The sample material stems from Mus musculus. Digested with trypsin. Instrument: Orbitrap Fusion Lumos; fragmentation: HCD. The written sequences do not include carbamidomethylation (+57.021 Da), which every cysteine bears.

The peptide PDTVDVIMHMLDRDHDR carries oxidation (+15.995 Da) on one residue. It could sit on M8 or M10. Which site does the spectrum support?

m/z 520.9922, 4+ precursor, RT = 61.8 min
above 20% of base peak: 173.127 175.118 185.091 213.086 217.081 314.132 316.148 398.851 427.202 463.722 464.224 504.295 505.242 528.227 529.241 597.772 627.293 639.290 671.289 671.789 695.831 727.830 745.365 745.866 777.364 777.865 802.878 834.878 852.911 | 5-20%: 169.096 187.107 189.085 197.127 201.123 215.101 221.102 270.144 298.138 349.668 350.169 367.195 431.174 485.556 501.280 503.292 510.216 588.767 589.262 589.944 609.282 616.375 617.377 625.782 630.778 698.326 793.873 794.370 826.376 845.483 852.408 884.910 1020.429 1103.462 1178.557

Placement on M8 fits y9+++ at 398.851, y8++ at 529.241 and y9++ at 597.772; placement on M10 does not. The peptide is PDTVDVIM[+15.9949]HMLDRDHDR; the site is M8.

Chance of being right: 99%
Annotation: y1 = 175.12, y3 = 427.20, y5 = 698.33, y5++ = 349.67, y7++ = 463.72, y8++ = 529.24, y9++ = 597.77, y9+++ = 398.85, y10++ = 671.29, y11++ = 727.83, y11+++ = 485.56, y12++ = 777.36, y13++ = 834.88, y14+++ = 589.94, b2 = 213.09, b3 = 314.13, b5 = 528.23, b6 = 627.29, y9-H2O++ = 588.77, y9-NH3++ = 589.26, y10-CH4SO++ = 639.29, y11-CH4SO++ = 695.83, y12-CH4SO++ = 745.37, y13-CH4SO++ = 802.88, b5-H2O = 510.22, b6-H2O = 609.28, a2 = 185.09, int(TV-CO) = 173.13, int(VD-CO) = 187.11, int(DT-CO) = 189.09, int(TV) = 201.12, int(VD) = 215.10, int(DT) = 217.08, int(DTV-H2O) = 298.14, int(DTV) = 316.15, int(DTVD) = 431.17, y10++ M+1 = 671.79, y12-CH4SO++ M+1 = 745.87, y12++ M+1 = 777.87